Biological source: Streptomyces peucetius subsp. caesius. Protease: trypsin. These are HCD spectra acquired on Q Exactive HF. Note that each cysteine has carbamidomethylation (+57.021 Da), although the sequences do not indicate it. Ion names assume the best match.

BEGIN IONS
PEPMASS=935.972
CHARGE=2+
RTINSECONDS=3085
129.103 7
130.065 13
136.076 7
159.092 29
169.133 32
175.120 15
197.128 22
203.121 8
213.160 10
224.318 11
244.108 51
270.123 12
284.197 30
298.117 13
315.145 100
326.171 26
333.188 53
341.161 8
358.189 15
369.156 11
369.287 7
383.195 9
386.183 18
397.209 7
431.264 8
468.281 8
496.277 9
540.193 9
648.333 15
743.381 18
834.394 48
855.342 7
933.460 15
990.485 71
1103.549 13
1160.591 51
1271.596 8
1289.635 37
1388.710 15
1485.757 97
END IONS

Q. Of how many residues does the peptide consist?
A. 19 residues.

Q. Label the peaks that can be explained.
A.
ion	m/z
y1 +R	175.120
y3 +TG	333.188
y6 +SLD	648.333
y8 +GE	834.394
y9 +V	933.460
y10 +G	990.485
y12 +GL	1160.591
y13 +E	1289.635
y14 +V	1388.710
y15 +P	1485.757
y15++	743.381
b2 +WG	244.108
b3 +A	315.145
b4 +A	386.183
a4	358.189
internal PV-CO	169.133
internal PV	197.128
internal PVE	326.171
internal PVEG	383.195
internal APVE	397.209
internal PVEGL	496.277
immonium W	159.092

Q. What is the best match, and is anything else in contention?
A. WGAAPVEGLGVGESLDTGR
Match confidence: secure, 99%

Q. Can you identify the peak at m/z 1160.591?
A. Peak m/z 1160.591 -> y12: the last 12 residues (GLGVGESLDTGR), charge 1+.

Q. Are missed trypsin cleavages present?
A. No.